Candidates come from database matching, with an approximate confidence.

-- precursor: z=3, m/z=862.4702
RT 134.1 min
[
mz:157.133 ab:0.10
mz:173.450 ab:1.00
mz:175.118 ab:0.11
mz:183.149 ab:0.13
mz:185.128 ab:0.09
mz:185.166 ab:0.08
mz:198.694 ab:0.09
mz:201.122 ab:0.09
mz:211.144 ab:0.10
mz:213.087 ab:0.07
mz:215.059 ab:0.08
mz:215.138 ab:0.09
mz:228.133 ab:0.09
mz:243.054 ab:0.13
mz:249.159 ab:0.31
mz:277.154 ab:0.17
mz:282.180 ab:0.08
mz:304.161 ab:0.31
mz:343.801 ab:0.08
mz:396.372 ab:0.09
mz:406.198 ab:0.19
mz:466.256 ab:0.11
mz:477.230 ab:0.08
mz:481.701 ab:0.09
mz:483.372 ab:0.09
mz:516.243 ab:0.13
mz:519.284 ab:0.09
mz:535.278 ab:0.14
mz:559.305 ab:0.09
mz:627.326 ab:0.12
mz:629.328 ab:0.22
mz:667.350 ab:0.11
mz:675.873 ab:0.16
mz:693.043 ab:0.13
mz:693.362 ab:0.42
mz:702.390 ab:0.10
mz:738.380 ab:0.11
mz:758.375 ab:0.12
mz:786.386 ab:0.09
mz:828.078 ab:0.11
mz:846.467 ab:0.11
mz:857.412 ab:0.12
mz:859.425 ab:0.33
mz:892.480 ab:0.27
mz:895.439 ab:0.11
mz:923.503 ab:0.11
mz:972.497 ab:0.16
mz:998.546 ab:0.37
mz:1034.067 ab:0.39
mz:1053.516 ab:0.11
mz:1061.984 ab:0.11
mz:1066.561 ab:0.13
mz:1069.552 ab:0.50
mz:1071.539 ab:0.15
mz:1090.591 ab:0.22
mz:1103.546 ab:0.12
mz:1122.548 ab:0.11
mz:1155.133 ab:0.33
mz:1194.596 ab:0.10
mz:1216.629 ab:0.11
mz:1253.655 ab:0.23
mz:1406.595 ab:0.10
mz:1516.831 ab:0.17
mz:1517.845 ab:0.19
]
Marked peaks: 175.12 y1+ +R, 304.16 y2+ +E, 516.24 y4+ +PD, 629.33 y5+ +L, 758.38 y6+ +E, 859.43 y7+ +T, 972.50 y8+ +L, 1069.55 y9+ +P, 535.28 y9++, 1253.66 y11+ +AL, 998.55 y17++, 1034.07 y18++ +A, 1090.59 y19++ +L, 1155.13 y20++ +E, 277.15 b2+ +LY, 406.20 b3+ +E, 519.28 b4+ +L, 702.39 b12++, 1516.83 b13+ +L, 249.16 a2+, 157.13 internal LA-CO, 183.15 internal PI-CO, 185.13 internal LA, 211.14 internal PI, 213.09 internal PD, 215.14 internal LT, 282.18 internal PIA, 1517.85 b13+ isotope
Potential peptides:
#1 LYELANVYRPIALPLTELPDER: confident
Mods: none
Elemental formula: C119H189N29O35
Calculated mass: 2584.3901 Da
Precursor mass error: -0.5 ppm
Bond coverage: 14 of 21
Species: Enterocloster hominis
Residues the ladder does not order: L1-Y2, N6-I11, P19-D20

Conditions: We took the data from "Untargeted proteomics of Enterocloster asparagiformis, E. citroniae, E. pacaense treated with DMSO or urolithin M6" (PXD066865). Conditions of this sample: material: cell lysate; treatment: vehicle (DMSO); time: 4 h. Protein cleavage by trypsin. Measured on Orbitrap Fusion.